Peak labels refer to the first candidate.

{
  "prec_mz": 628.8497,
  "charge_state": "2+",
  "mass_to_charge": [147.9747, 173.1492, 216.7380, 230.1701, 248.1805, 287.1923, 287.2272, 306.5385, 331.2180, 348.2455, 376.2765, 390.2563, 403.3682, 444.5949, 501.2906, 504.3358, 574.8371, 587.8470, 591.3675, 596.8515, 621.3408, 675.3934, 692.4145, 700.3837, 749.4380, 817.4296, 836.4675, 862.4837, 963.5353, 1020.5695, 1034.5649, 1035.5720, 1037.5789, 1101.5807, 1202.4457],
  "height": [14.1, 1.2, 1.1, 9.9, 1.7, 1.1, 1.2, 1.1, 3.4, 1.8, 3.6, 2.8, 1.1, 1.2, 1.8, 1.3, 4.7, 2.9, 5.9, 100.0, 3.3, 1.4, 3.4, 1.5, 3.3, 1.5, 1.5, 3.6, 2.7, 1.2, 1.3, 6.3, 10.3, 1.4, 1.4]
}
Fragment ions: {"376.28": "y1", "504.34": "y2", "591.37": "y3", "692.41": "y4", "331.22": "b1", "675.39": "y4-NH3", "862.48": "y6-CH4SO", "501.29": "b3-CH4SO", "817.43": "b6-CH4SO", "390.26": "a2", "596.85": "precursor-CH4SO++", "230.17": "intact tag"}
Putative IDs:
  [+229.1629]-TSM[+15.9949]TSQK[+229.1629]	90%
Modified residues: a TMT 6/10/11-plex tag on the N-terminus, oxidation on M3 and a TMT 6/10/11-plex tag on K7
Chemical formula: C46[13C]8H95N11[15N]2O18S
Precursor mass error: +0.1 ppm
Matched intensity: 67%
Bonds covered: 5 of 6
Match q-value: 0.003
Source protein: Transforming acidic coiled-coil containing protein 1 (TACC1, A0A8C0N328)
Protein positions: 844-850
Stretches of unproven order: S2-M3

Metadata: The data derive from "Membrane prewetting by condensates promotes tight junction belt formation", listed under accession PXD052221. The origin of the sample is Canis lupus familiaris. Recorded for this sample: strain: MDCK-II. Digest: trypsin. Analysis was carried out on Orbitrap Fusion Lumos.